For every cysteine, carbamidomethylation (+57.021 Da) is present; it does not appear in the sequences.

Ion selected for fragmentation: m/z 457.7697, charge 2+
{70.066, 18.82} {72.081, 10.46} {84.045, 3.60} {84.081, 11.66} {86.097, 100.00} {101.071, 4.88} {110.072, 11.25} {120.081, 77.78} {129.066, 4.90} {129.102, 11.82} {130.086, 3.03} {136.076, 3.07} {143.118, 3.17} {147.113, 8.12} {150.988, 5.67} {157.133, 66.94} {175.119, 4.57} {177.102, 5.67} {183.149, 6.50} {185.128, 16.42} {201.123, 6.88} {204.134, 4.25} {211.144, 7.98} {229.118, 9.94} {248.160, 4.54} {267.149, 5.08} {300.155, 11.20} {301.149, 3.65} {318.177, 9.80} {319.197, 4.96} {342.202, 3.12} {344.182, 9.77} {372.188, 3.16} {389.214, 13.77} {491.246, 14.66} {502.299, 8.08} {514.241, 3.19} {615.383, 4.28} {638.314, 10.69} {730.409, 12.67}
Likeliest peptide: AIDLIANGK
Confidence in the match: 99%
Calculated monoisotopic mass: 913.5233 Da | Share of listed intensity explained: 58% | Backbone bonds with an ion: 7 of 8 | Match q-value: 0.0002 | Source protein: Phosphoribosylglycinamide formyltransferase (purN, C7G6J7) | Species: Roseburia intestinalis
Assignments:
mz,ion
147.113,y1
204.134,y2
318.177,y3
389.214,y4
502.299,y5
615.383,y6
730.409,y7
185.128,b2
300.155,b3
129.102,y1-H2O
130.086,y1-NH3
301.149,y3-NH3
372.188,y4-NH3
157.133,a2
201.123,internal ID-CO
229.118,internal ID
342.202,internal IDL
84.081,K-NH3 immonium
86.097,L/I immonium

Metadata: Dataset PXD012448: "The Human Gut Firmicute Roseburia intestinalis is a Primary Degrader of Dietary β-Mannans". Biological source: Roseburia intestinalis L1-82. Conditions of this sample: strain: L1-82; genome: PRJNA30005; medium: YCFA with 0.5% acetylated galactoglucomannan; time: mid-exponential phase. enzyme=trypsin. Acquired on Q Exactive with HCD.